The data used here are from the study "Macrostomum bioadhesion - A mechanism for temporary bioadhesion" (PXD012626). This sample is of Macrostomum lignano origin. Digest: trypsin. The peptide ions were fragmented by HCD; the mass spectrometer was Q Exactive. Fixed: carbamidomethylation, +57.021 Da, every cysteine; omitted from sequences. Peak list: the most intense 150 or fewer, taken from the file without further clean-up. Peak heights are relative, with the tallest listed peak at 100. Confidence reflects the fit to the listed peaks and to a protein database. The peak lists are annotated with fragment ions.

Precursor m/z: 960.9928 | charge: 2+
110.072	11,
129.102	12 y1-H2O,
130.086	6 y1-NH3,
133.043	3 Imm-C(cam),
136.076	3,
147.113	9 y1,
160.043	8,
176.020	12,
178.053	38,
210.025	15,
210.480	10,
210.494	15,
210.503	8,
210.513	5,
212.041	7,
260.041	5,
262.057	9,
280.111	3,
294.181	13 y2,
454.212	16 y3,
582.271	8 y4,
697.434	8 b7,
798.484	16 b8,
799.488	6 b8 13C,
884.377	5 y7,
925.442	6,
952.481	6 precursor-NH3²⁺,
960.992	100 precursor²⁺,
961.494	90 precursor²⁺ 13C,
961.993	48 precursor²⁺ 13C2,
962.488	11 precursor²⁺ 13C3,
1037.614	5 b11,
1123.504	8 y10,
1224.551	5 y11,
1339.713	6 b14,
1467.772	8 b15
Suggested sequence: LARLGSVTPAACAAQCFK - probable
Monoisotopic mass: 1919.9710 Da | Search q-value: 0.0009 | Measured neutral mass: 1919.971 Da | Stretches of unproven order: L1-V7, P9-A11, C12-A14